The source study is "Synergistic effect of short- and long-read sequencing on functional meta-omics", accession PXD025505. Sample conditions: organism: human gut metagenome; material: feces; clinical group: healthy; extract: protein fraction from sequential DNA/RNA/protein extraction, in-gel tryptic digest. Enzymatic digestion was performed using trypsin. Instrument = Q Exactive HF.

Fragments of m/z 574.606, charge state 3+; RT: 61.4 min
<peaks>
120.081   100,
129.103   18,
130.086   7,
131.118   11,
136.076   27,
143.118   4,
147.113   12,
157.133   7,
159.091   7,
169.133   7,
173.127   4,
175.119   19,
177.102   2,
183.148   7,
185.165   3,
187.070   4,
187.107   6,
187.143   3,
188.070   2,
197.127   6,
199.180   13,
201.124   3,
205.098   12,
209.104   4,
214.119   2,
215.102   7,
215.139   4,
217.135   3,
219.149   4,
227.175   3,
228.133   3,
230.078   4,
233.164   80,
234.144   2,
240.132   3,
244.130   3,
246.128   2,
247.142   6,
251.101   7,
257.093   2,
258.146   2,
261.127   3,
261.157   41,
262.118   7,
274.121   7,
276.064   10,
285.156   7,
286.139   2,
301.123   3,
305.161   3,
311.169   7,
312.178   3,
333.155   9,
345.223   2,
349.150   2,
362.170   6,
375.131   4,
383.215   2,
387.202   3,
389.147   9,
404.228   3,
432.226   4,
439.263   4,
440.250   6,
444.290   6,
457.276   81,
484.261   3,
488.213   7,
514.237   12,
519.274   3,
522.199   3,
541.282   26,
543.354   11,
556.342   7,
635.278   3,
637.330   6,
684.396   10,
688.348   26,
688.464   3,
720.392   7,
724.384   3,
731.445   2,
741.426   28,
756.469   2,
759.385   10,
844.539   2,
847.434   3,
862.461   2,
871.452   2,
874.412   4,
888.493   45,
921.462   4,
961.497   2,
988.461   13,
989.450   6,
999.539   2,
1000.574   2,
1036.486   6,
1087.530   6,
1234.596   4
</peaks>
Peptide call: LC[+57.0215]DVFVNDAFGTAHR (prob. 99%)
Formula: C75H112N22O23S | Cleavages seen: 13 of 14 | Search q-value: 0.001 | Peptide ends: one end was not made by the enzyme | Order not shown by the fragments: L1-C2
Peak annotations: 120.081 imm. F; 175.119 y1; 246.128 a2; 274.121 b2; 312.178 y2; 362.170 internal-DVF; 375.131 internal-C[+57.0215]DV; 383.215 y3; 389.147 b3; 484.261 y4; 488.213 b4; 522.199 internal-C[+57.0215]DVF; 541.282 y5; 635.278 b5; 688.348 y6; 759.385 y7; 874.412 y8; 988.461 y9; 1087.530 y10; 1234.596 y11